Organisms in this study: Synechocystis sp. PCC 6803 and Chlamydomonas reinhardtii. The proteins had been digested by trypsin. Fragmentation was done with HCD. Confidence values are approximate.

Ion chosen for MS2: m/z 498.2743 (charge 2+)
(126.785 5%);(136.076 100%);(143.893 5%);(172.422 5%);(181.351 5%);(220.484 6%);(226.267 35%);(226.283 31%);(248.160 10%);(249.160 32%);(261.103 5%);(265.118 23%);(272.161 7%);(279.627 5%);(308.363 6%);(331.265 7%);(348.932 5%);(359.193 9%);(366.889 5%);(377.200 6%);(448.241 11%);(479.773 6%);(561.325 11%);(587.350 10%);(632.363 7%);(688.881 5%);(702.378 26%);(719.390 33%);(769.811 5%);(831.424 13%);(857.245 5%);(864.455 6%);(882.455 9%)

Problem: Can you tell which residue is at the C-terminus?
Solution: K, lysine.

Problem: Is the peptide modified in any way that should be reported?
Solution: None to report.

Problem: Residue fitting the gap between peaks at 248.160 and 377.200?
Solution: Gap 129.040: glutamate (E), residue mass 129.043.

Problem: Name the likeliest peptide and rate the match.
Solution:
  LYSALAETK [0.99]

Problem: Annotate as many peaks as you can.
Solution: 136.08 imm Y; 719.39 y7; 249.16 a2; 831.42 b8-18; 448.24 y4; 561.33 y5; 248.16 y2; 882.46 y8; 359.19 y3-18; 272.16 y5-18(2+); 632.36 y6; 864.46 y8-18; 377.20 y3

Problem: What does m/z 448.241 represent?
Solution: m/z 448.241 is y4: the last 4 residues (AETK), charge 1+.

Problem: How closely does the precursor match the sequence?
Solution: Since the calculated m/z is 498.2740, the error works out to +0.5 ppm.

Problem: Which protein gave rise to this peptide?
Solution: THO complex subunit 1 (CHLRE_16g695300v5, A0A2K3CS86, Chlamydomonas reinhardtii), residues 458 to 466.